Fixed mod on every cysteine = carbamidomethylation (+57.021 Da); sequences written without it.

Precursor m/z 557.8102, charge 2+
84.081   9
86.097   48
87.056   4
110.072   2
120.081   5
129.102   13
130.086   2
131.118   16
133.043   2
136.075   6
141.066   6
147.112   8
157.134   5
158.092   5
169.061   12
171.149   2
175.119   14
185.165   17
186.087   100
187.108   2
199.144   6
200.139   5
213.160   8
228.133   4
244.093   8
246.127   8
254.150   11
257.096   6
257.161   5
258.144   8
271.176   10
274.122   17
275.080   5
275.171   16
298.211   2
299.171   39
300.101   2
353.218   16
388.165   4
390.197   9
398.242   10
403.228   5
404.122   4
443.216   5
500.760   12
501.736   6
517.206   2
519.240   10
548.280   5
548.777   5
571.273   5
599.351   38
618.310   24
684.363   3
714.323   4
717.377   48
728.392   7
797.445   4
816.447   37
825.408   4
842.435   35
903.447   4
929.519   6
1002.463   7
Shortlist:
1. ANIVVVEDQK, 99%
Formula: C48H83N13O17; Calculated monoisotopic mass: 1113.6030 Da; Precursor error: +2.6 ppm; Cleavages seen: 8 of 9; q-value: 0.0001; Protein's organism: Psylliodes chrysocephalus
Identified fragments: 147.112 = y1, 275.171 = y2, 390.197 = y3, 519.240 = y4, 618.310 = y5, 717.377 = y6, 816.447 = y7, 929.519 = y8, 186.087 = b2, 299.171 = b3, 398.242 = b4, 129.102 = y1-H2O, 130.086 = y1-NH3, 257.161 = y2-H2O, 258.144 = y2-NH3, 169.061 = b2-NH3, 158.092 = a2, 271.176 = a3, 171.149 = VV-CO internal, 185.165 = IV-CO internal, 199.144 = VV internal, 200.139 = NI-CO internal, 213.160 = IV internal, 228.133 = NI internal, 244.093 = DQ internal, 298.211 = VVV internal, 443.216 = VVED internal, 84.081 = K-NH3 immonium, 86.097 = L/I immonium, 87.056 = N immonium

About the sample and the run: The sample under study is from Psylliodes chrysocephalus. The sample: material: whole body, adult females (pool of 4). Digestion enzyme: trypsin. MS/MS on Q Exactive, fragmentation by HCD.